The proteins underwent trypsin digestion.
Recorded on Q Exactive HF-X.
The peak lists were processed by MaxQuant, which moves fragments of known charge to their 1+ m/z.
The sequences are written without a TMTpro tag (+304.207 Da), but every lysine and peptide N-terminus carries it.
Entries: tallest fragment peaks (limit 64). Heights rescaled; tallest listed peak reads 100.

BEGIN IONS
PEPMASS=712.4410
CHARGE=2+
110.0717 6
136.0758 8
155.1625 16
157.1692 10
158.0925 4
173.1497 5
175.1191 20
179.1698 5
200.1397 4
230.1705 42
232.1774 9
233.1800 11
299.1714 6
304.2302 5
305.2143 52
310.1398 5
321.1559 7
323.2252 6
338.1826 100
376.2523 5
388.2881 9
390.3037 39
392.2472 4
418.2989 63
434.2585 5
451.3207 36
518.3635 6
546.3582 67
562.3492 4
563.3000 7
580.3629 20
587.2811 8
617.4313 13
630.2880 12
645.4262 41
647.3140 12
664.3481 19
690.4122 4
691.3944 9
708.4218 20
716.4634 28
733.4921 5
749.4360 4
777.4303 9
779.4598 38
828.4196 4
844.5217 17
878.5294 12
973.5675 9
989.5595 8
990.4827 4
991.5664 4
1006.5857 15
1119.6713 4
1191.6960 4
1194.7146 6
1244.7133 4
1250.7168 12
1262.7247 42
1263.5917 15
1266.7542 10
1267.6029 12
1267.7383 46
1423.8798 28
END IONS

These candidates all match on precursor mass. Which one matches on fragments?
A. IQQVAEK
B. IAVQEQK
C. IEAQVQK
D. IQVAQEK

D
Matched b and y fragment ions: 8 for A, 6 for B, 4 for C and 12 for D.

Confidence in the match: 99%
Assignments:
299.17  internal QVA
305.21  whole tag
390.30  a1
418.30  b1
451.32  y1
518.36  a2
546.36  b2
562.35  y2-H2O
580.36  y2
617.43  a3
645.43  b3
690.41  y3-H2O
691.39  y3-NH3
708.42  y3
716.46  b4
779.46  y4
844.52  b5
878.53  y5
973.57  b6
989.56  y6-NH3
1006.59  y6
1423.88  parent